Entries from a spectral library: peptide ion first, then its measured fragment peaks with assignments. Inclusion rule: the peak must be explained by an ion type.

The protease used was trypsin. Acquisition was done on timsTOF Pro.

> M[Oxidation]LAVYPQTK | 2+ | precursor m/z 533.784
261.1266 | 182 b2
268.1644 | 91 b3-CH4SO
314.1524 | 57 b3-H2O
332.1637 | 373 b3
376.2185 | 101 y3
473.2711 | 999 y4
530.2996 | 106 b5-CH4SO
636.3351 | 312 y5
735.3956 | 94 y6
806.4346 | 137 y7
How sure: 0.99

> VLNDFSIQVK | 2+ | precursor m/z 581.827
230.0790 | 156 int(ND)
327.2048 | 65 b3
329.1830 | 144 int(SIQ)
350.1347 | 74 int(DFS)
357.2134 | 222 y3-NH3
374.2421 | 211 y3
464.1805 | 153 int(NDFS)
467.2337 | 63 y8-NH3++
476.2466 | 164 int(FSIQ)
487.3253 | 238 y4
490.2276 | 56 int(LNDF)
573.3063 | 69 precursor-NH3++
574.3558 | 481 y5
658.3177 | 96 b6-H2O
721.4243 | 508 y6
836.4551 | 784 y7
917.4634 | 57 b8
932.4740 | 399 y8-H2O
950.4927 | 999 y8
1046.5558 | 113 y9-NH3
1063.5699 | 83 y9
How sure: 0.99

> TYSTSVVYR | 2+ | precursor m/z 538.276
237.1251 | 112 a2
321.1558 | 68 y2-NH3
334.1402 | 16 b3-H2O
338.1816 | 38 y2
375.1875 | 45 int(STSV)
420.2251 | 36 y3-NH3
437.2501 | 75 y3
536.3176 | 68 y4
605.3444 | 13 y5-H2O
623.3499 | 236 y5
706.3852 | 21 y6-H2O
724.3978 | 242 y6
793.4165 | 82 y7-H2O
811.4302 | 999 y7
956.4792 | 13 y8-H2O
974.4930 | 46 y8
How sure: 0.99

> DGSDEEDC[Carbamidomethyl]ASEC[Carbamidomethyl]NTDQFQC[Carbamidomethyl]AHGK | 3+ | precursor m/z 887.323
357.1027 | 174 b4-H2O
424.1960 | 201 y7++
479.7126 | 161 y8-NH3++
486.1487 | 225 b5-H2O
504.1581 | 419 b5
572.2603 | 279 y5
633.1956 | 185 b6
644.7645 | 122 y11-NH3++
700.3174 | 157 y6
748.2244 | 273 b7
797.8305 | 210 y13++
832.8322 | 222 y14-NH3++
841.3385 | 387 y14++
847.3879 | 182 y7
975.4425 | 161 y8
1005.8825 | 310 y17-NH3++
1752.7136 | 585 y15
2027.7744 | 975 y17
2156.7913 | 999 y18
2268.8350 | 321 y19-NH3
2400.8359 | 185 y20
2487.9104 | 583 y21
How sure: 0.99

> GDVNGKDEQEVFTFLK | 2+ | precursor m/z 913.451
586.2672 | 12 b11++
655.3823 | 29 y5
692.3635 | 11 y11++
883.4931 | 10 y7
904.9374 | 13 precursor-NH3++
1140.5745 | 15 y9
1255.6185 | 24 y10
1440.7322 | 27 y12
1554.7704 | 26 y13
1653.8477 | 46 y14
1825.8948 | 999 precursor
How sure: 0.99

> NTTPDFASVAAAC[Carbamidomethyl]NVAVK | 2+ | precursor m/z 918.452
216.0973 | 81 b2
317.1451 | 61 b3
431.1932 | 125 int(PDFA)
518.2198 | 46 int(PDFAS)
673.3363 | 49 y6-NH3
676.2909 | 115 b6
690.3539 | 183 y6
729.3170 | 134 b7-H2O
751.3751 | 67 y15-H2O++
832.4335 | 400 y8
861.4253 | 73 y17++
903.4717 | 639 y9
909.4531 | 58 precursor-H2O++
909.9452 | 119 precursor-NH3++
915.4136 | 166 b9-H2O
1002.5420 | 214 y10
1089.5699 | 492 y11
1160.6058 | 205 y12
1519.7554 | 999 y15
1590.7313 | 112 b16
1620.8020 | 535 y16
1835.8971 | 544 precursor
How sure: 0.99